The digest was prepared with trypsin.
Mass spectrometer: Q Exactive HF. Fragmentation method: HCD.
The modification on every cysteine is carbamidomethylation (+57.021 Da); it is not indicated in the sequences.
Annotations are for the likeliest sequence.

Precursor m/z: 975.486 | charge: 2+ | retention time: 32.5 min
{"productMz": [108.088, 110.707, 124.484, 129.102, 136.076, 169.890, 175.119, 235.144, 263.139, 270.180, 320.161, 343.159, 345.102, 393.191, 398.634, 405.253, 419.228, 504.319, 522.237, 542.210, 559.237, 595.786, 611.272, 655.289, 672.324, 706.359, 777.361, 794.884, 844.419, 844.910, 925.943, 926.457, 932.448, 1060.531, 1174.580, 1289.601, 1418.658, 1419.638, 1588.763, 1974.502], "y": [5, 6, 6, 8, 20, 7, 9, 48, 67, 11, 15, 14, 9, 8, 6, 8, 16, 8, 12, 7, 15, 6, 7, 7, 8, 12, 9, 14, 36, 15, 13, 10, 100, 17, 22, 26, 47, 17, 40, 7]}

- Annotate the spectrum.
  175.119 y1 +R
393.191 y3 +SM
522.237 y4 +E
706.359 y6 +AI
932.448 y8 +PE
1174.580 y10 +NK
1289.601 y11 +D
1418.658 y12 +E
1588.763 y14 +GI
794.884 y14^2+
844.419 y15^2+ +V
925.943 y16^2+ +Y
263.139 b2 +VY
419.228 b4 +VG
235.144 a2
270.180 int. VGI
320.161 int. YVG
136.076 immonium Y

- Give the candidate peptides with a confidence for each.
  VYVGIEDNKPEAIESMR
ID confidence: 0.99

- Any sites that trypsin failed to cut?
  No missed cleavages.

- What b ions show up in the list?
  b2 and b4.